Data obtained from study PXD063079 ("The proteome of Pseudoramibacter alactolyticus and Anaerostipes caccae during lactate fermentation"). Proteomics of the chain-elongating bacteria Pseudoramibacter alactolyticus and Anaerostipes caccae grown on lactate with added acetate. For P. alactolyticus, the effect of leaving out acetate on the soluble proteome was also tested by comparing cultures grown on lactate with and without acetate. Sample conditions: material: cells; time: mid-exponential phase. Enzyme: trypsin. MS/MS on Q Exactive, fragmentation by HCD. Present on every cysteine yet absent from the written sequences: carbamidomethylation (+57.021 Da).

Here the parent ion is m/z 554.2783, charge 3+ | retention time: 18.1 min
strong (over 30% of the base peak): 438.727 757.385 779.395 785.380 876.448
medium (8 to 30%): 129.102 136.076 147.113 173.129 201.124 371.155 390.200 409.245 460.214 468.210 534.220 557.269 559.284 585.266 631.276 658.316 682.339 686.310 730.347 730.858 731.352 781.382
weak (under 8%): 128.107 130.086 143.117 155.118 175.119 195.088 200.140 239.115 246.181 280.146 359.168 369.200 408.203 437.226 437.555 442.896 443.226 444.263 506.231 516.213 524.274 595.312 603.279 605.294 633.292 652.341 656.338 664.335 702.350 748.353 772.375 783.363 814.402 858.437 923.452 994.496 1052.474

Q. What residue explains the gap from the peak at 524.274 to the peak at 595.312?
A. The gap is 71.038, which matches alanine (A), residue mass 71.037.

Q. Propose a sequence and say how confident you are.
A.
#1 VTSRDPEPPSADYVK (0.99)

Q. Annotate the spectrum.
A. y1-H2O at 129.102; y1-NH3 at 130.086; Imm-Y at 136.076; y1 at 147.113; a2 at 173.129; b2 at 201.124; y2 at 246.181; b5++ at 280.146; internal-SRD at 359.168; internal-PSAD at 371.155; y7++ at 390.200; y3 at 409.245; y8++ at 438.727; internal-TSRD at 460.214; internal-PPSAD at 468.210; y4 at 524.274; internal-PSADY at 534.220; b5 at 559.284; y5 at 595.312; internal-PPSADY at 631.276; internal-PSADYV at 633.292; b6 at 656.338; y6-H2O at 664.335; y6 at 682.339; y13++ at 730.858; a7 at 757.385; y14-H2O++ at 772.375; y7 at 779.395; y14++ at 781.382; b7 at 785.380; y8-H2O at 858.437; y8 at 876.448

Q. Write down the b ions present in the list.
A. b2, b5, b6 and b7.